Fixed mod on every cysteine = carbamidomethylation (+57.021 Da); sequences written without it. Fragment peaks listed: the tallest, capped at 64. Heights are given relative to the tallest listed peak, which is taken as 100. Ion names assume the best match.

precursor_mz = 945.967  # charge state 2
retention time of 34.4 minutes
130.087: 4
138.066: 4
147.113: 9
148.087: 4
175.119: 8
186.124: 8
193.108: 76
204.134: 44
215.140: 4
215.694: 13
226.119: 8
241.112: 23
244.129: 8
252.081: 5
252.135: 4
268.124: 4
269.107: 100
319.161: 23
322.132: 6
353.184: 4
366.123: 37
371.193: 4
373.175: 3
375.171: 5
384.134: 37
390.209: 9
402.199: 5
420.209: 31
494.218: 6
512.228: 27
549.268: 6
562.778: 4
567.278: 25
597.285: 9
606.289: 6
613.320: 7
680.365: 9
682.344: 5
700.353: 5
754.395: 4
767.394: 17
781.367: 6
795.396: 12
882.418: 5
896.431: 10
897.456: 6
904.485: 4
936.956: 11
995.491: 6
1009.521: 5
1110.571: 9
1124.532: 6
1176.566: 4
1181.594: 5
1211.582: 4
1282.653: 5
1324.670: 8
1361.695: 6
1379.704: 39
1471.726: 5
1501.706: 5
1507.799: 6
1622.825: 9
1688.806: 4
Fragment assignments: 147.113 is y1 +K, 204.134 is y2 +G, 319.161 is y3 +D, 420.209 is y4 +T, 567.278 is y5 +F, 680.365 is y6 +L, 767.394 is y7 +S, 896.431 is y8 +E, 1009.521 is y9 +L, 1110.571 is y10 +T, 1181.594 is y11 +A, 1282.653 is y12 +T, 1379.704 is y13 +P, 1507.799 is y14 +K, 754.395 is y14(2+), 1622.825 is y15 +D, 269.107 is b2 +HM, 384.134 is b3 +D, 512.228 is b4 +K, 781.367 is b7 +PTA, 882.418 is b8 +T, 995.491 is b9 +L, 1124.532 is b10 +E, 562.778 is b10(2+), 1211.582 is b11 +S, 606.289 is b11(2+), 1324.670 is b12 +L, 1471.726 is b13 +F, 130.087 is y1-NH3, 186.124 is y2-H2O, 402.199 is y4-H2O, 549.268 is y5-H2O, 1361.695 is y13-H2O, 366.123 is b3-H2O, 494.218 is b4-H2O, 597.285 is b11-H2O(2+), 241.112 is a2, 936.956 is precursor-H2O(2+), 215.140 is int(TL), 244.129 is int(DK), 371.193 is int(PTAT), 375.171 is int(MDK), 613.320 is int(PTATLE)
Matches:
1. HMDKPTATLESLFTDGK | high
PTMs: none | Chemical formula: C82H131N21O28S | Calculated monoisotopic mass: 1889.9193 Da | Matched intensity: 76% | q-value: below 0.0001 | Protein: Calnexin (EmuJ_000875100, A0A068YFY2) | Organism: Echinococcus multilocularis | Observed mass: 1889.919 Da

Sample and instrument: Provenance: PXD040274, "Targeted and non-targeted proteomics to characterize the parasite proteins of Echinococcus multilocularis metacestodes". The sample originates from Echinococcus multilocularis. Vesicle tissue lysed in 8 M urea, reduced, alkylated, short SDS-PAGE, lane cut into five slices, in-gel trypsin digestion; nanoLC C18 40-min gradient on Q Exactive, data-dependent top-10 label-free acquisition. The proteins had been digested by trypsin. The method of fragmentation was HCD.